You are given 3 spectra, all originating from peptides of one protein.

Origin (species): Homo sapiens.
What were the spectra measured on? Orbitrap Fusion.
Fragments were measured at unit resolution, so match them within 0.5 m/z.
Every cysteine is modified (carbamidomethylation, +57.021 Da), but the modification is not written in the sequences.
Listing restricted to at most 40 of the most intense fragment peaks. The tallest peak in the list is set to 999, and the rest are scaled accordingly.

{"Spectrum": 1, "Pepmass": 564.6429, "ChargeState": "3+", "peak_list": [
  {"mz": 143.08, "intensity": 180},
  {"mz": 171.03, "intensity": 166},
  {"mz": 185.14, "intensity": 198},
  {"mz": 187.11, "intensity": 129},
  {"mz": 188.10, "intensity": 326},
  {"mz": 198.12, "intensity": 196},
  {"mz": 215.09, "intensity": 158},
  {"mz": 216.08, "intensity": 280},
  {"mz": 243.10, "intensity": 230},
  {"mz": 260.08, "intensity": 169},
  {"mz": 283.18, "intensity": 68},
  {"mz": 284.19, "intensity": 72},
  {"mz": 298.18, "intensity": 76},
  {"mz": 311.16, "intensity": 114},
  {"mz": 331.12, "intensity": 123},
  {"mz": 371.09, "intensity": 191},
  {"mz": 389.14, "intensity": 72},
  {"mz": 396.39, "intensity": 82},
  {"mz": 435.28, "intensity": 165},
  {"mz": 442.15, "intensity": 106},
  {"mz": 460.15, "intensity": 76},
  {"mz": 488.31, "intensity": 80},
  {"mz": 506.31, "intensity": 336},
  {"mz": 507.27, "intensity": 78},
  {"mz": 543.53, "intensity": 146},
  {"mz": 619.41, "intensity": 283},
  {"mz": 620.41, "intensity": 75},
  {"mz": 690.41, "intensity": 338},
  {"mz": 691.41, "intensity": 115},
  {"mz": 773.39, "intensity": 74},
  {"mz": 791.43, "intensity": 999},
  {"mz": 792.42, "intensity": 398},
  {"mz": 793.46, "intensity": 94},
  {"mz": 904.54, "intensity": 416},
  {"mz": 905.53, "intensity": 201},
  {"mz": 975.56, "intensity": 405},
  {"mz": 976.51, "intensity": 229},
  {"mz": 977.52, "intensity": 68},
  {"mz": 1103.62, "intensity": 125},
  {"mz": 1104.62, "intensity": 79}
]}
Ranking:
#1 NTIEMQAITALAHLR(+10.01) (confident, 99%)
Matched peaks: 185.14 is y1, 188.10 is a2, 198.12 is b2-H2O, 216.08 is b2, 298.18 is y2, 311.16 is b3-H2O, 396.39 is y7^2, 435.28 is y3, 442.15 is b8-H2O^2, 506.31 is y4, 507.27 is y4 M+1, 543.53 is y10-H2O^2, 619.41 is y5, 690.41 is y6, 691.41 is y6 M+1, 773.39 is y7-H2O, 791.43 is y7, 792.42 is y7 M+1, 904.54 is y8, 905.53 is y8 M+1, 975.56 is y9, 976.51 is y9 M+1, 1103.62 is y10, 1104.62 is y10 M+1

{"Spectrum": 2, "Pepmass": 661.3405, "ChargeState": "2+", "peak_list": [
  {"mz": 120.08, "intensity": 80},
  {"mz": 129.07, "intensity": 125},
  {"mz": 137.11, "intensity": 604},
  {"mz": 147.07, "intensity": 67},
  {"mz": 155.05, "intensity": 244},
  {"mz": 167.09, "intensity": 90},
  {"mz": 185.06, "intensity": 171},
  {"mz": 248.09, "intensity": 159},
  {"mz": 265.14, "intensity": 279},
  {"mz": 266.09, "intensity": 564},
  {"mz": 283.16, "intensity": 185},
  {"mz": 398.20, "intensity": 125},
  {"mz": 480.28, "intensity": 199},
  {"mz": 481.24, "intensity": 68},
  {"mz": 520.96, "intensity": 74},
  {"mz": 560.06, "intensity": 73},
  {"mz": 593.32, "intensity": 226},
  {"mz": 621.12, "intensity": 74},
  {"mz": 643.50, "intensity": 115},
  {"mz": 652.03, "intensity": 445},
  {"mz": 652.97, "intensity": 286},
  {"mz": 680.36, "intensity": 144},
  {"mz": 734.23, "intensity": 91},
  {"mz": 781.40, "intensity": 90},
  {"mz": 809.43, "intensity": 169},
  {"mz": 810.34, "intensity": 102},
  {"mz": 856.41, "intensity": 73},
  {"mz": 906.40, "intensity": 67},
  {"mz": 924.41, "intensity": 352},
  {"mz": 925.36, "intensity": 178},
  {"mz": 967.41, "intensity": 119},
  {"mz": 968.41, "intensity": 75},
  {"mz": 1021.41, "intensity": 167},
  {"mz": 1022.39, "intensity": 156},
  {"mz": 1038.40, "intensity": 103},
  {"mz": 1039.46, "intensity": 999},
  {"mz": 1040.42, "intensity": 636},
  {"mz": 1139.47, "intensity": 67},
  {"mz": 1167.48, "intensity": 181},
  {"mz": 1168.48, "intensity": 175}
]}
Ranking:
#1 R(+10.01)IAELSEDDQK(+8.01) (confident, 99%)
Matched peaks: 137.11 is y1-H2O, 155.05 is y1, 265.14 is y2-H2O, 266.09 is y2-NH3, 283.16 is y2, 398.20 is y3, 480.28 is b4, 481.24 is b4 M+1, 593.32 is b5, 652.03 is p-H2O^2, 680.36 is b6, 781.40 is a7, 809.43 is b7, 810.34 is b7 M+1, 906.40 is b8-H2O, 924.41 is b8, 925.36 is b8 M+1, 1021.41 is b9-H2O, 1039.46 is b9, 1040.42 is b9 M+1, 1139.47 is a10, 1167.48 is b10

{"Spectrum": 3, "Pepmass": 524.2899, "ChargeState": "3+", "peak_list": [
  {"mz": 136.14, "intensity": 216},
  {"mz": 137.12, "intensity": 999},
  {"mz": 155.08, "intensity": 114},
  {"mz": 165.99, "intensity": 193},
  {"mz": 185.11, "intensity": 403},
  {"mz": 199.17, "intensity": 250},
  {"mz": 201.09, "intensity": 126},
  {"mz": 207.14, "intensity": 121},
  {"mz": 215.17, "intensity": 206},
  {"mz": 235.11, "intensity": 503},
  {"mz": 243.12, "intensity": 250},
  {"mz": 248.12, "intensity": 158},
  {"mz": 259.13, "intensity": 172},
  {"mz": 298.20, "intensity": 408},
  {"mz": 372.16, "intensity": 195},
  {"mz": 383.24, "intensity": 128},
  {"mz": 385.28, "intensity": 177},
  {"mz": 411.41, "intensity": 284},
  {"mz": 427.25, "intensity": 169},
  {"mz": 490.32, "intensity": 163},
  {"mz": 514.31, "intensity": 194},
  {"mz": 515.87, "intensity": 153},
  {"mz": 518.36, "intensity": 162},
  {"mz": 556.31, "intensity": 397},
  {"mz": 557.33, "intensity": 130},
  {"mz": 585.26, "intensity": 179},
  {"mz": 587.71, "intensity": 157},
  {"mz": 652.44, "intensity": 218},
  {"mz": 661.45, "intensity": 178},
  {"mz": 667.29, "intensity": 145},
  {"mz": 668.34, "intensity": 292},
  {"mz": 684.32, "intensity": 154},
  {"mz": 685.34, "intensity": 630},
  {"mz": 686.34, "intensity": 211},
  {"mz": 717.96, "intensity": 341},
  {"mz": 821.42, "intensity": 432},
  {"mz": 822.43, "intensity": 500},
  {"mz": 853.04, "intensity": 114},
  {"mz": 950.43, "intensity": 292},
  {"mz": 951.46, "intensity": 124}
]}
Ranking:
#1 K(+8.01)LEELEK(+8.01)EEELR(+10.01) (confident, 99%)
Matched peaks: 185.11 is y1, 298.20 is y2, 411.41 is y6^2, 427.25 is y3, 490.32 is b4-H2O, 518.36 is p-H2O^3, 556.31 is y4, 557.33 is y4 M+1, 652.44 is y10-H2O^2, 661.45 is y10^2, 667.29 is y5-H2O, 668.34 is y5-NH3, 685.34 is y5, 686.34 is y5 M+1, 717.96 is y11^2, 821.42 is y6, 950.43 is y7, 951.46 is y7 M+1

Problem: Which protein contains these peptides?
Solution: GTP-binding protein 4 (GTPBP4, Q9BZE4).

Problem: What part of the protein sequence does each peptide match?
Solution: NTIEMQAITALAHLR (234-248), RIAELSEDDQK (295-305), KLEELEKEEELR (449-460).

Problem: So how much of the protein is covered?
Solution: 38/634 residues (6%).